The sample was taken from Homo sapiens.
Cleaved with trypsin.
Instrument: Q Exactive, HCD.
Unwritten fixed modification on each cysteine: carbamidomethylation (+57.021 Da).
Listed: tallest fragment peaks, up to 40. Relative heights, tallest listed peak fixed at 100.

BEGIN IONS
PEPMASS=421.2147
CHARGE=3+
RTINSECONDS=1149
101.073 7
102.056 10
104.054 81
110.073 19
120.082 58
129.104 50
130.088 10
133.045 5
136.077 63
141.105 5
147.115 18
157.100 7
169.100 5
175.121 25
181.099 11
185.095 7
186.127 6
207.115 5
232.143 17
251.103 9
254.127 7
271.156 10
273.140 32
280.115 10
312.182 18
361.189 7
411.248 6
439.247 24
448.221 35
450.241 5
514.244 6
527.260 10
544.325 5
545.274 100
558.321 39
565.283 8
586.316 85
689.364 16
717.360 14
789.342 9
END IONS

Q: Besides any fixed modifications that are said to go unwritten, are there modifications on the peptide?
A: No, none to report.

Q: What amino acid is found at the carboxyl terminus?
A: Arginine, written R.

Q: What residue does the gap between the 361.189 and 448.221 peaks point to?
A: Taking the difference yields 87.032, in agreement with serine (S), residue mass 87.032.

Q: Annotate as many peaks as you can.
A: 175.121 [y1+ +R], 232.143 [y2+ +G], 361.189 [y3+ +E], 181.099 [y3++], 448.221 [y4+ +S], 545.274 [y5+ +P], 273.140 [y5++], 271.156 [b2+ +NR], 439.247 [b4+ +PA], 586.316 [b5+ +F], 717.360 [b6+ +M], 527.260 [y5-H2O+], 565.283 [y10-H2O++], 254.127 [b2-NH3+], 411.248 [a4+], 558.321 [a5+], 689.364 [a6+], 141.105 [internal PA-CO], 157.100 [internal PS-CO], 169.100 [internal PA], 185.095 [internal PS], 102.056 [immonium E], 104.054 [immonium M], 120.082 [immonium F]

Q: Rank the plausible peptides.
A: NRPAFMPSEGR
Chance of being right: 0.99